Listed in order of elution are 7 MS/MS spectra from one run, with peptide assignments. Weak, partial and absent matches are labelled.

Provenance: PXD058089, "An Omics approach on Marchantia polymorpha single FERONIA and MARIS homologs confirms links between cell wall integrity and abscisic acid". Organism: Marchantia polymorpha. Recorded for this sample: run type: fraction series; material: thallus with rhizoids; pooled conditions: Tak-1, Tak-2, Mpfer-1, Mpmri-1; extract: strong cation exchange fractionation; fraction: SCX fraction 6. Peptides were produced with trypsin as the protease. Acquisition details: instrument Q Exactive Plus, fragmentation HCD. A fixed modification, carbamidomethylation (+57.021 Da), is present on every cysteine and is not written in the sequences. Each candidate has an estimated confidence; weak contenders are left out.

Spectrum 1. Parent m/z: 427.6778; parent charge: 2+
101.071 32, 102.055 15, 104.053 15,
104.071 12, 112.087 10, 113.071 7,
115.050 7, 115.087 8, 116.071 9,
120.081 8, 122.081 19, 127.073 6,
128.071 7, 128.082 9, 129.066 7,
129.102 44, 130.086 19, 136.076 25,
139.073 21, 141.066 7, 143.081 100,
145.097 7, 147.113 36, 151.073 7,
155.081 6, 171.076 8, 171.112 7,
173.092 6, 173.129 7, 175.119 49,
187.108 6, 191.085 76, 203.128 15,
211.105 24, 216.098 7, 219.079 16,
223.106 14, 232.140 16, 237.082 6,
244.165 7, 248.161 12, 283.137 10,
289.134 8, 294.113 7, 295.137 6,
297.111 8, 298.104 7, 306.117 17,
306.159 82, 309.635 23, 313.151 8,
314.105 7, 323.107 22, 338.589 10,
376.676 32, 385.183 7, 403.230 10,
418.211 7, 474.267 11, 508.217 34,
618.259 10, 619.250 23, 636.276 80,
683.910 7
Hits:
* SMQSDMR - 65%
Matched peaks:
m/z 306.159: y2
m/z 636.276: y5
m/z 191.085: a2
m/z 175.119: y1
m/z 508.217: y4
m/z 101.071: immonium Q
m/z 619.250: y5-17
m/z 309.635: y5-18^2
m/z 219.079: b2
m/z 104.053: immonium M
m/z 618.259: y5-18
m/z 112.087: immonium R-17
m/z 289.134: y2-17

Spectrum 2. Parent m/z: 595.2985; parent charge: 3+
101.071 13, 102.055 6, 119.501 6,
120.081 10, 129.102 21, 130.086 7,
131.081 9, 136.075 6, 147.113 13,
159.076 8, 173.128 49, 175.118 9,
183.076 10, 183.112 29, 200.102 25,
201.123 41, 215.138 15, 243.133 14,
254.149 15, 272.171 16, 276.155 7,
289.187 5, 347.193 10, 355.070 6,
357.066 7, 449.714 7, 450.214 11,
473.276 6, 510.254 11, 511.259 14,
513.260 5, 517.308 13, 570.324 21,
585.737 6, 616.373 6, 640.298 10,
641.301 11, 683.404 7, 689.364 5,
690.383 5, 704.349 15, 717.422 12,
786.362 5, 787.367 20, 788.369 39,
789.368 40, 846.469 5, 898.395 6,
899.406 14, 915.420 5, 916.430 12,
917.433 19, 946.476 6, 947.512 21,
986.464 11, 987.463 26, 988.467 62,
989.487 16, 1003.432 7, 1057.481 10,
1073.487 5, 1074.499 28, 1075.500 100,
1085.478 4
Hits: no reliable match

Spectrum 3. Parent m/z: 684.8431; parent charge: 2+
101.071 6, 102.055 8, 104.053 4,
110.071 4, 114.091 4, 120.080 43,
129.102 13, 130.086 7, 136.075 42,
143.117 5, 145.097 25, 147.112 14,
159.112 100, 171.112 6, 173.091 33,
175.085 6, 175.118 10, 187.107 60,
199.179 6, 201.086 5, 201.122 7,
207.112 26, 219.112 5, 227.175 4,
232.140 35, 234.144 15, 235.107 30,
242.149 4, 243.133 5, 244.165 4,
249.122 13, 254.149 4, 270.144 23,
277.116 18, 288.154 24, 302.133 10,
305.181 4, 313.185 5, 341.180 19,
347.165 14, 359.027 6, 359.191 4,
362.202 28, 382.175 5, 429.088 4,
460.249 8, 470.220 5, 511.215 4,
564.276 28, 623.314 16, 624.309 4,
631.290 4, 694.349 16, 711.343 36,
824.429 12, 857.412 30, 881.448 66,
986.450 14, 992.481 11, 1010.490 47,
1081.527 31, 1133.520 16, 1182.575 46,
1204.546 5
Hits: no peptide assigned

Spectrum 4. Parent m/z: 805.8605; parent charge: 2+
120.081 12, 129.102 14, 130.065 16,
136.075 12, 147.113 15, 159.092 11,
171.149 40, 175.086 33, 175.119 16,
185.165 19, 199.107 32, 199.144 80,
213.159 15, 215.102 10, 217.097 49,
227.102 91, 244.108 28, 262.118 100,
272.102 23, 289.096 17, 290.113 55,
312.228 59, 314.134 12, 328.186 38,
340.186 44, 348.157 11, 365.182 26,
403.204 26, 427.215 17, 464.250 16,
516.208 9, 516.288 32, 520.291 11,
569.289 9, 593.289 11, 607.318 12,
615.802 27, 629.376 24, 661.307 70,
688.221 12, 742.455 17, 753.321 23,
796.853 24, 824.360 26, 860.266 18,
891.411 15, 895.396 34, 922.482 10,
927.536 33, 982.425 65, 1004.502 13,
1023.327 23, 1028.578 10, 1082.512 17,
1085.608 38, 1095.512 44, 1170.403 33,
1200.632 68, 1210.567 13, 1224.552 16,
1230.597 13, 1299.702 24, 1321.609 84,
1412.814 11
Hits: unidentified
A peptide near this m/z would explain some peaks: VVLVDGTGQIIINNR (2+), giving y1 175.119, b2 199.144, b3 312.228, y3 403.204, y4 516.288, y5 629.376, y6 742.455, y8 927.536, y9 1028.578, y10 1085.608, y11 1200.632, y12 1299.702

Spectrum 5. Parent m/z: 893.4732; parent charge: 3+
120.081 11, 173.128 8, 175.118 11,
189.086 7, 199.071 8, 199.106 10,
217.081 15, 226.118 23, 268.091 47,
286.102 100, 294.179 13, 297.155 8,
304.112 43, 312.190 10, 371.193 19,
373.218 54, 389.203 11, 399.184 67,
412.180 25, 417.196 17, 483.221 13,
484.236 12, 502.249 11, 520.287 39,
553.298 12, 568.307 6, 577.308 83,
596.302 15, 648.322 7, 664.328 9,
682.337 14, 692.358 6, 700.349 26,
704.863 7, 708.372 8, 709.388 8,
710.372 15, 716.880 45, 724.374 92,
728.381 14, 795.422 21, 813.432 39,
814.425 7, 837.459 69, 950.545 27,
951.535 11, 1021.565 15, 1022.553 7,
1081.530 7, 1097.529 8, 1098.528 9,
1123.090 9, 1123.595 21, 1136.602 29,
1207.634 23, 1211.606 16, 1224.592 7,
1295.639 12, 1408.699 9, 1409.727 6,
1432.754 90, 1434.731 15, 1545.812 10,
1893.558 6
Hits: unassigned

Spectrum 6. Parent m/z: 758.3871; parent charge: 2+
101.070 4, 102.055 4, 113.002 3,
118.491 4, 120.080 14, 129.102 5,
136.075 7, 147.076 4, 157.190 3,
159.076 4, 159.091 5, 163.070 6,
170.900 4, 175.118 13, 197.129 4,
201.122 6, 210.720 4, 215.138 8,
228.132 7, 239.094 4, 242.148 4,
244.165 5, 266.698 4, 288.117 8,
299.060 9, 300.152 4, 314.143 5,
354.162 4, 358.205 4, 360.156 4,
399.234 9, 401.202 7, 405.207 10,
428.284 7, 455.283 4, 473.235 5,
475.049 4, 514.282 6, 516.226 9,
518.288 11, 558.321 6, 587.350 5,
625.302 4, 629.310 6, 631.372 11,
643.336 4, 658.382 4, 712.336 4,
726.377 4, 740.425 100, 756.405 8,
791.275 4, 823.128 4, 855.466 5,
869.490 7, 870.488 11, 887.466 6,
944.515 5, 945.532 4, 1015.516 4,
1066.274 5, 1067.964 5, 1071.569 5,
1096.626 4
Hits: no confident match

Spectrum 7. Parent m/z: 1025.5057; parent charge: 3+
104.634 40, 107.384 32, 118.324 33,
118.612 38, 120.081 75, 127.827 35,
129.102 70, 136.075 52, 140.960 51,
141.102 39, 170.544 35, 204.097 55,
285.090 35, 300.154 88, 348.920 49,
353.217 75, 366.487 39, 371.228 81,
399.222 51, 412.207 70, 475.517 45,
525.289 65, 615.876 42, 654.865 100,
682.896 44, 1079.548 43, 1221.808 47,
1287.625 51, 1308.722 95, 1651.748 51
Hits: unassigned